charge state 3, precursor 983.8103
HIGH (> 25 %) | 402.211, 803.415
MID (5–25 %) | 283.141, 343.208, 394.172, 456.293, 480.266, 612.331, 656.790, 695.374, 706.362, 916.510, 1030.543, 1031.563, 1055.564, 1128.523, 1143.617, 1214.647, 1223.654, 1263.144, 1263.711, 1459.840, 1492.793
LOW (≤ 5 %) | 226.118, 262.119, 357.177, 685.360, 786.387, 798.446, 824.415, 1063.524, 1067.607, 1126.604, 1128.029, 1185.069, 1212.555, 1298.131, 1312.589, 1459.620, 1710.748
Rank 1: VAEGPQIESDWFNFDALNIPPEHPAR
Probability: 0.90
Close rivals: nothing close
Modified residues: none
Molecular formula: C134H193N35O41
Theoretical neutral mass: 2948.4093 Da
Precursor mass error: -0.1 ppm
Intensity explained: 63%
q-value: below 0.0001
Organism: Paracoccus denitrificans
Order not shown by the fragments: V1-G4, P5-I7, S9-W11, F12-A16, P21-E22, P24-R26
Ions assigned:
- y3, 343.208
- y4, 480.266
- y6, 706.362
- y7, 803.415
- y7^2, 402.211
- y8, 916.510
- y9, 1030.543
- y10, 1143.617
- y19^2, 1128.029
- b4, 357.177
- b7, 695.374
- b8, 824.415
- b11, 1212.555
- y7-17, 786.387
- y10-17, 1126.604
- int. PQ, 226.118
- int. FN, 262.119
- int. GPQ, 283.141
- y19^2 isotope, 1128.523
Likely co-fragmented peptide: FPSEDGSVHLQDFPATPAAWLNDPLAR [z=3] - y4 456.293, y6 685.360, y7 798.446, y9 1055.564, y11 1223.654, b12 1312.589, y14 1492.793

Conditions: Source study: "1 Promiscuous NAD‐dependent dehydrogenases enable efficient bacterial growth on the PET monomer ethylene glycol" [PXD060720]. The sample was obtained from Paracoccus denitrificans SD1. Experimental condition: material: cells. enzyme=trypsin. Which instrument and fragmentation? Orbitrap Exploris 480 and HCD.